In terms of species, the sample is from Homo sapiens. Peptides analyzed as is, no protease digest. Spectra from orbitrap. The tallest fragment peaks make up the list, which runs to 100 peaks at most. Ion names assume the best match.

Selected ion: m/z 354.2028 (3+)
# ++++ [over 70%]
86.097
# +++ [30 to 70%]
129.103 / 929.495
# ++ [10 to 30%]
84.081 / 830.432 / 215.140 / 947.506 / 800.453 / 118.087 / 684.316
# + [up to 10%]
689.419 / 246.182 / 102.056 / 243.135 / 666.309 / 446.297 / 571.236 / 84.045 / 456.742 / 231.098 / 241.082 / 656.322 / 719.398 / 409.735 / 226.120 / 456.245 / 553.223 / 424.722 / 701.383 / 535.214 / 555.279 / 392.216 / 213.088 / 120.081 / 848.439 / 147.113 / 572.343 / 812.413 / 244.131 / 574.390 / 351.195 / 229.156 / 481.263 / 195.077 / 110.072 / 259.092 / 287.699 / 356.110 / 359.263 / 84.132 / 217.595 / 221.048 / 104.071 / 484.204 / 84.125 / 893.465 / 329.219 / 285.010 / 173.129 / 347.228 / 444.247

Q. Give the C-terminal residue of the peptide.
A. Valine (V)

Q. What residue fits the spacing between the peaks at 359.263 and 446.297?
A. The separation is 87.034, consistent with serine (S) at residue mass 87.032.

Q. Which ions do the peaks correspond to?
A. y1 +V (118.087), y2 +K (246.182), y3 +L (359.263), y4 +S (446.297), y5 +K (574.390), y5++ (287.699), y6 +D (689.419), y7++ +E (409.735), y8 +E (947.506), b2 +LE (243.135), y2-NH3 (229.156), y7-H2O (800.453), y8-H2O (929.495), b6-H2O (684.316), a2 (215.140), internal EE-CO (231.098), internal EE-H2O (241.082), internal DK (244.131), internal EE (259.092), internal KSL (329.219), internal DKSL (444.247), immonium E-H2O (84.045), immonium K-NH3 (84.081), immonium L/I (86.097), immonium E (102.056)

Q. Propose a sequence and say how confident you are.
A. {"LEEDKSLKV": "confident"}